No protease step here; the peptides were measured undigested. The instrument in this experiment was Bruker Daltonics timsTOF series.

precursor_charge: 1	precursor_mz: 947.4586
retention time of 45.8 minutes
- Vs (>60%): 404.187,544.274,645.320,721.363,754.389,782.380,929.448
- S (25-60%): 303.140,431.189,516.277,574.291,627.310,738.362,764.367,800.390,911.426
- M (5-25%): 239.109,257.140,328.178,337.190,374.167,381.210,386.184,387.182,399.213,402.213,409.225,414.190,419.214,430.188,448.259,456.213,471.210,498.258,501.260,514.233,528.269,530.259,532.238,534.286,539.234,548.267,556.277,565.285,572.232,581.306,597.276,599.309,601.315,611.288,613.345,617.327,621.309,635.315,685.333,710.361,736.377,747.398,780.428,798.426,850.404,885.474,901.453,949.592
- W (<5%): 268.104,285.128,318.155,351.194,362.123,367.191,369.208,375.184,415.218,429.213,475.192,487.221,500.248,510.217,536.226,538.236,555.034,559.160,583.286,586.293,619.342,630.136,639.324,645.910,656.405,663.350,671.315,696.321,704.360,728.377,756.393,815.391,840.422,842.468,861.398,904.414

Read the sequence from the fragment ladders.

For precursor m/z 947.4586 and charge 1+: neutral mass 946.451 Da.

The y ladder begins at 19.018 (water plus a proton) and is read from the C-terminus:
y2 303.140: +284.122 = a gap (could be F + H, in either order)
y3 404.187: +101.047 = T
y5 574.291: +170.104 = a gap (could be A + V, or G + L/I, in either order)
y6 721.363: +147.072 = F
y7 850.404: +129.041 = E
The gap from the last y ion to the whole peptide (MH+) is 97.05, which corresponds to P

Reading from the N-terminal end, the b series starts at a proton (1.007):
b(n) 374.167: +373.160 = a stretch of undetermined residues
b(n) 431.189: +57.022 = G
b(n) 544.274: +113.085 = L/I
b(n) 645.320: +101.046 = T
b(n) 782.380: +137.060 = H
The gap from the last b ion to the whole peptide (MH+, less water) is 147.07, which corresponds to F

The matched peptide is PEFGITHF, calculated mass 946.455 Da. The mass differences alone cannot distinguish L from I.

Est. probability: 99%
Assigned peaks:
* 239.109 = TH internal
* 285.128 = y2-18
* 303.140 = y2
* 374.167 = b3
* 386.184 = y3-18
* 404.187 = y3
* 431.189 = b4
* 516.277 = a5
* 544.274 = b5
* 556.277 = y5-18
* 574.291 = y5
* 617.327 = a6
* 627.310 = b6-18
* 645.320 = b6
* 721.363 = y6
* 754.389 = a7
* 764.367 = b7-18
* 782.380 = b7
* 850.404 = y7
* 929.448 = precursor-18